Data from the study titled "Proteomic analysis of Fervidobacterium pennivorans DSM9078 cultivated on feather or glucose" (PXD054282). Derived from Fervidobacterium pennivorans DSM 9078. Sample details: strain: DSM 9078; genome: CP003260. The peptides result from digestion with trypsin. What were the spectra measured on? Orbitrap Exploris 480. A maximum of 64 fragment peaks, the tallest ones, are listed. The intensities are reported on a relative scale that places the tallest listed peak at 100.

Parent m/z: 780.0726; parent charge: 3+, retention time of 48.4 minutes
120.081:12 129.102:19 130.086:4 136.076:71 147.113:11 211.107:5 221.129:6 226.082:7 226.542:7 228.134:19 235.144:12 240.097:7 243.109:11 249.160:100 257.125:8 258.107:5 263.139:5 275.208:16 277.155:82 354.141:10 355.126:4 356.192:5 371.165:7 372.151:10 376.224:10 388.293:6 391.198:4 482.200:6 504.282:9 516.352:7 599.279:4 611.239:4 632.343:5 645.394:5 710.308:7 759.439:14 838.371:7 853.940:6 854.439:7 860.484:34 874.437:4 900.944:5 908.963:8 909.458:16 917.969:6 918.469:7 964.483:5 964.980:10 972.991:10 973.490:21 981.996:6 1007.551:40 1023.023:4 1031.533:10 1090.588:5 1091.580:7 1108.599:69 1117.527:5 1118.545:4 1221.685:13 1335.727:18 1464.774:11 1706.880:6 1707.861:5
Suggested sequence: IYVQQNQENITFTNEQIKK
Confidence: 99%
Mods: none
Precursor error: -0.2 ppm
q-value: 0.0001
From protein: S-layer protein (Ferpe_0956, H9UC23)
Taxon: Fervidobacterium pennivorans
Precursor neutral mass: 2337.196 Da
Labelled peaks:
120.081 12 imm. F
129.102 19 y1-H2O
130.086 4 y1-NH3
136.076 71 imm. Y
147.113 11 y1
211.107 5 ?
221.129 6 ?
226.082 7 ?
226.542 7 ?
228.134 19 int(VQ)
235.144 12 int(YV-CO)
240.097 7 int(QE-H2O)
243.109 11 int(QN)
249.160 100 a2
257.125 8 int(QQ)
258.107 5 int(QE)
263.139 5 int(YV)
275.208 16 y2
277.155 82 b2
354.141 10 int(NQE-H2O)
355.126 4 ?
356.192 5 int(VQQ)
371.165 7 int(QQN)
372.151 10 int(NQE)
376.224 10 b3
388.293 6 y3
391.198 4 int(YVQ)
482.200 6 ?
504.282 9 b4
516.352 7 y4
599.279 4 ?
611.239 4 ?
632.343 5 b5
645.394 5 y5
710.308 7 ?
759.439 14 y6
838.371 7 ?
853.940 6 y14(2+)
854.439 7 y14(2+) isotope
860.484 34 y7
874.437 4 b7
900.944 5 ?
908.963 8 y15-H2O(2+)
909.458 16 y15-NH3(2+)
917.969 6 y15(2+)
918.469 7 y15(2+) isotope
964.483 5 ?
964.980 10 ?
972.991 10 y16-H2O(2+)
973.490 21 y16-NH3(2+)
981.996 6 y16(2+)
1007.551 40 y8
1023.023 4 y17-NH3(2+)
1031.533 10 y17(2+)
1090.588 5 y9-H2O
1091.580 7 y9-NH3
1108.599 69 y9
1117.527 5 b9
1118.545 4 ?
1221.685 13 y10
1335.727 18 y11
1464.774 11 y12
1706.880 6 y14
1707.861 5 ?